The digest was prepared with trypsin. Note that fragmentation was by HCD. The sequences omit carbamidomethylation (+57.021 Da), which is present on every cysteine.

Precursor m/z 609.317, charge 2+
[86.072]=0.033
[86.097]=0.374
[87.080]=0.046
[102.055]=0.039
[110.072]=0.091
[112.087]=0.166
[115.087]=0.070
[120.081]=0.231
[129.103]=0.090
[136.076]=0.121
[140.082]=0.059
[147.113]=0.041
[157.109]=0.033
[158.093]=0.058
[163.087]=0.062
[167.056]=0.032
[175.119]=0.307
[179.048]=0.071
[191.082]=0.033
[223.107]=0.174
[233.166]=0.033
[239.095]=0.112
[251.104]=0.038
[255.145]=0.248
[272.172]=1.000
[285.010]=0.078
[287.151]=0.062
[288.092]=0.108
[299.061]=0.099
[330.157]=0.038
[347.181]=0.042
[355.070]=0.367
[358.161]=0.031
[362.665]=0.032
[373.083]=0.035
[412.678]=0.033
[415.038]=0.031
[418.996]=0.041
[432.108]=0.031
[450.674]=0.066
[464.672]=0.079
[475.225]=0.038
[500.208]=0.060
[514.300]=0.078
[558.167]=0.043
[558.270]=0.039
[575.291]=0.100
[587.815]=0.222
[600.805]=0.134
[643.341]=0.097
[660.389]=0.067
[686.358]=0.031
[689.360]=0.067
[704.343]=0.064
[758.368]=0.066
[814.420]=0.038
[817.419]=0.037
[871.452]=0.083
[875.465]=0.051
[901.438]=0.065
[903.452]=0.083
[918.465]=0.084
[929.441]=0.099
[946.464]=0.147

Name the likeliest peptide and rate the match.
  [Carbamyl]-FRIDELEPR [confident]

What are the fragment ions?
86.097: imm L/I
102.055: imm E
112.087: imm R-NH3
120.081: imm F
157.109: y(1)-H2O
158.093: y(1)-NH3
163.087: a(1)
175.119: y(1)
191.082: b(1)
255.145: y(2)-NH3
272.172: y(2)
330.157: b(2)-NH3
347.181: b(2)
358.161: int IDE
514.300: y(4)
558.270: b(4)-NH3
575.291: b(4)
600.805: precursor-NH3^2
643.341: y(5)
704.343: b(5)
758.368: y(6)
817.419: b(6)
871.452: y(7)
918.465: a(7)
929.441: b(7)-NH3
946.464: b(7)